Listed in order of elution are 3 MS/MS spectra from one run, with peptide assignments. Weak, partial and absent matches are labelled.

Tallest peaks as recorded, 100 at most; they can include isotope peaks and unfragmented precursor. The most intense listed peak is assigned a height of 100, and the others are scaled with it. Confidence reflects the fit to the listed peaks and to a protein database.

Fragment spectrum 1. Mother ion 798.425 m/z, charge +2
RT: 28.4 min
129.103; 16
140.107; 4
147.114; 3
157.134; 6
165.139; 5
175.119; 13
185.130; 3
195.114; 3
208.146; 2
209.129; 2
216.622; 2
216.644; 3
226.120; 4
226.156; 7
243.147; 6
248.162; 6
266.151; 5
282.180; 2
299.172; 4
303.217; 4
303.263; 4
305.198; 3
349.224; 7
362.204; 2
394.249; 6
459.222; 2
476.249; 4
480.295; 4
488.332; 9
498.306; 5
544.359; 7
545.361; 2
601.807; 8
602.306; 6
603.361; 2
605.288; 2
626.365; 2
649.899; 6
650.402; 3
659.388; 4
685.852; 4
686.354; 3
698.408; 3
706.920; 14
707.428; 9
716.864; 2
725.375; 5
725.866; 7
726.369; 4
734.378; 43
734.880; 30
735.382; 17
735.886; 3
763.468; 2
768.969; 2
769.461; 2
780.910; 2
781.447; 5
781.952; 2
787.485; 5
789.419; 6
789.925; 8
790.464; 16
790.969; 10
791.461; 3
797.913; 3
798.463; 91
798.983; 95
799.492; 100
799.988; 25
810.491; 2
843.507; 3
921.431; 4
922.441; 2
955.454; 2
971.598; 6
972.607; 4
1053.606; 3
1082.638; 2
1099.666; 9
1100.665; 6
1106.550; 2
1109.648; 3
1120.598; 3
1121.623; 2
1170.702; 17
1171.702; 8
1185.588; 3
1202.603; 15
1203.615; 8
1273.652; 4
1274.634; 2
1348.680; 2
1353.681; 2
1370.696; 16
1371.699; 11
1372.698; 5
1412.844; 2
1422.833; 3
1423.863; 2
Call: KPPAPK[Propionyl]STQENNTK
Estimated confidence: 80%
Other contenders: n/a
Measured neutral mass: 1594.835 Da
Fragment matches: y1-H2O (129.103), y1 (147.114), int(PP) (195.114), b2-H2O (208.146), b2-NH3 (209.129), b2 (226.156), y2 (248.162), int(PPA) (266.151), int(PK[Propionyl]) (282.180), b3-H2O (305.198), y3 (362.204), b4 (394.249), y4-NH3 (459.222), y4 (476.249), y10++ (601.807), y10++ M+1 (602.306), y5 (605.288), y12++ (685.852), y12++ M+1 (686.354), b13-NH3++ (716.864), b13++ (725.375), y13-NH3++ (725.866), y13-NH3++ M+1 (726.369), y13++ (734.378), y13++ M+1 (734.880), y13++ M+2 (735.382), y13++ M+3 (735.886), parent-H2O++ (789.419), parent-H2O++ M+1 (789.925), y8 (921.431), y8 M+1 (922.441), b10 (1120.598), y10-NH3 (1185.588), y10 (1202.603), y10 M+1 (1203.615), y11 (1273.652), b12 (1348.680), y12-NH3 (1353.681), y12 (1370.696), y12 M+1 (1371.699), y12 M+2 (1372.698)

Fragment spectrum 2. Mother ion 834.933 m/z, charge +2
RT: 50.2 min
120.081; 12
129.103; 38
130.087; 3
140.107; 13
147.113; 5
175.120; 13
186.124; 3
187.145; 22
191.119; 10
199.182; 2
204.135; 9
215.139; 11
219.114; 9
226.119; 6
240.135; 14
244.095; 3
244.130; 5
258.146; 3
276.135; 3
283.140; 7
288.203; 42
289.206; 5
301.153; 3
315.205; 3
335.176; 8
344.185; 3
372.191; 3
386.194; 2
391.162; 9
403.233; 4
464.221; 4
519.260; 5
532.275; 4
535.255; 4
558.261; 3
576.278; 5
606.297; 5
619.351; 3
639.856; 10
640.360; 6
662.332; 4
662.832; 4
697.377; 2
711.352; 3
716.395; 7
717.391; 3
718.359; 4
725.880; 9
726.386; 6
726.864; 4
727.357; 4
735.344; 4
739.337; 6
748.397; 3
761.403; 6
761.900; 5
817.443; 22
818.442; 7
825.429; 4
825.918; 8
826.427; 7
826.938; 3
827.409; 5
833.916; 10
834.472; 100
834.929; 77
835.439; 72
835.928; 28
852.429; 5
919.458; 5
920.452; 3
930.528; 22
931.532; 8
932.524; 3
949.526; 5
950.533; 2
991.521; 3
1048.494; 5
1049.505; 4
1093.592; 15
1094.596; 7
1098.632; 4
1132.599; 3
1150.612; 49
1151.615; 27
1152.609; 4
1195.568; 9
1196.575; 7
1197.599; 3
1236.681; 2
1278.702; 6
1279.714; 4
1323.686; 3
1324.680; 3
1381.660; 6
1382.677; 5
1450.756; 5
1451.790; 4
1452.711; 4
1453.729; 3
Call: FAGDKGYLTK[Propionyl]EDLR
Estimated confidence: 90%
Other contenders: n/a
Measured neutral mass: 1667.851 Da
Fragment matches: immonium F (120.081), y1 (175.120), int(KG) (186.124), int(LT-CO) (187.145), a2 (191.119), int(LT) (215.139), b2 (219.114), int(AGD) (244.095), int(DK) (244.130), b3 (276.135), y2 (288.203), y2 M+1 (289.206), int(GDK) (301.153), int(AGDK) (372.191), b4 (391.162), y3 (403.233), b5 (519.260), y4 (532.275), b6-H2O (558.261), b6 (576.278), y10++ (639.856), y10++ M+1 (640.360), y11++ (697.377), a7 (711.352), y5 (716.395), y12++ (725.880), y12++ M+1 (726.386), b7 (739.337), y13++ (761.403), y13++ M+1 (761.900), y6 (817.443), y6 M+1 (818.442), b8 (852.429), y7 (930.528), y7 M+1 (931.532), y8 (1093.592), y8 M+1 (1094.596), y9-H2O (1132.599), y9 (1150.612), y9 M+1 (1151.615), y9 M+2 (1152.609), y10 (1278.702), y10 M+1 (1279.714), b12 (1381.660), y12 (1450.756)

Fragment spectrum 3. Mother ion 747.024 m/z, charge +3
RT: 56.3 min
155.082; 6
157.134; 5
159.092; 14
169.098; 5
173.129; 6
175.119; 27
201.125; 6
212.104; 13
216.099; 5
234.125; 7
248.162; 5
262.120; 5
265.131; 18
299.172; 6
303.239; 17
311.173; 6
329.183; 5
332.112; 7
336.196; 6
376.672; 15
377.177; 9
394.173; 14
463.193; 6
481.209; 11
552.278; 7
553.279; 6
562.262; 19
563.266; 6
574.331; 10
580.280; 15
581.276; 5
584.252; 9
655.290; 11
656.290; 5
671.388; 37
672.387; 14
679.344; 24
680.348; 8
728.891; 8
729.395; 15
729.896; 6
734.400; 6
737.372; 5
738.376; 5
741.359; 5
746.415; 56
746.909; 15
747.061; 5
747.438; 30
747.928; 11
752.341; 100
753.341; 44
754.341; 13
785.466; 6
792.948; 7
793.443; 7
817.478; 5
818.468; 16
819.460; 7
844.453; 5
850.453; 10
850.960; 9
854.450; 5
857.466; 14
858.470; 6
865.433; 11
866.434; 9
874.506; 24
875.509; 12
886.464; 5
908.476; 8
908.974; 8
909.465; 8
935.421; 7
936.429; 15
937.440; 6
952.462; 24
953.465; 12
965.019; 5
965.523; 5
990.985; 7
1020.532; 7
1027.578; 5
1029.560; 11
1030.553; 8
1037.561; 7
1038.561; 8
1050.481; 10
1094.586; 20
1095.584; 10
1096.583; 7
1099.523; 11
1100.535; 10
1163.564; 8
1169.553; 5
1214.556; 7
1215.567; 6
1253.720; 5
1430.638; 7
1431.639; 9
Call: AHESVVK[Propionyl]SEDFSLPAYMDR selected as M+2
Estimated confidence: 90%
Other contenders: n/a
Measured neutral mass: 2238.050 Da (M+2 peak)
Fragment matches: y1 (175.119), int(SED) (332.112), y6++ (376.672), y6++ M+1 (377.177), y4 (584.252), y5 (655.290), y5 M+1 (656.290), y6 (752.341), y6 M+1 (753.341), y6 M+2 (754.341), y7 (865.433), y7 M+1 (866.434), y8-NH3 (935.421), y8-NH3 M+1 (936.429), y8-NH3 M+2 (937.440), y8 (952.462), y8 M+1 (953.465), y9 (1099.523), y9 M+1 (1100.535), y10 (1214.556), y10 M+1 (1215.567), y12 (1430.638), y12 M+1 (1431.639)

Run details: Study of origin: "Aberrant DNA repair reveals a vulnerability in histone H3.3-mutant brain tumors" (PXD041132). Sample source (organism): Homo sapiens. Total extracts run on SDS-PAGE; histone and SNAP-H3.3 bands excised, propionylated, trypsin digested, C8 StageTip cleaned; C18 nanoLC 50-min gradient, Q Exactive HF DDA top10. Recorded for this sample: strain: U2OS; material: cells (histone gel bands from total extract). Digestion protease: trypsin. MS instrument: Q Exactive HF | fragmentation: HCD.